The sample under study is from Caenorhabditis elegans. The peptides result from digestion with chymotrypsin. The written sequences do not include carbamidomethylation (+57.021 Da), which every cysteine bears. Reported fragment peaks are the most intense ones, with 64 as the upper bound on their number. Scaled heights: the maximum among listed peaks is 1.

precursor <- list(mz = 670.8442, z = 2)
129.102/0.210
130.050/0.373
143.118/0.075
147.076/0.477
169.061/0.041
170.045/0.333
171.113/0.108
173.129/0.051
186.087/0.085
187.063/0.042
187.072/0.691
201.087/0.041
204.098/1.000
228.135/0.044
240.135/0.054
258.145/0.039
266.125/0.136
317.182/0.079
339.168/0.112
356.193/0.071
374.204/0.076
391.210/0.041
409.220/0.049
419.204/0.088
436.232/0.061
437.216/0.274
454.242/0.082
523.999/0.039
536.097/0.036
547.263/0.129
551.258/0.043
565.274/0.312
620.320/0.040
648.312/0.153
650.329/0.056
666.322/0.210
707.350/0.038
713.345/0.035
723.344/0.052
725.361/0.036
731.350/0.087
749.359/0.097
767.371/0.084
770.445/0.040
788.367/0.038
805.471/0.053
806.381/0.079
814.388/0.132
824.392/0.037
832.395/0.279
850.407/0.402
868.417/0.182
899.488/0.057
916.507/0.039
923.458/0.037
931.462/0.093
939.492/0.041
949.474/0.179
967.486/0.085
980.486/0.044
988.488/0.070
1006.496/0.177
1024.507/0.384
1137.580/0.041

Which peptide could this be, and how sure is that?
EAVHQTTTVGLGQ
Match confidence: high, 99%
Competing matches: nothing close

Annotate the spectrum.
130.050  y1-NH3
143.118  internal AV-CO
147.076  y1
171.113  internal AV
186.087  y2-H2O
187.072  y2-NH3
201.087  b2
204.098  y2
228.135  internal GLG
240.135  internal TVG-H2O
258.145  internal TVG
266.125  internal HQ
317.182  y3
356.193  y4-H2O
374.204  y4
409.220  a4
419.204  b4-H2O
436.232  internal AVHQ
437.216  b4
547.263  b5-H2O
565.274  b5
648.312  b6-H2O
666.322  b6
749.359  b7-H2O
767.371  b7
850.407  b8-H2O
868.417  b8
939.492  a9
949.474  b9-H2O
967.486  b9
1006.496  b10-H2O
1024.507  b10

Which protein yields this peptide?
Succinate--CoA ligase [ADP/GDP-forming] subunit alpha, mitochondrial (sucl-2, O02642), residues 187 to 199.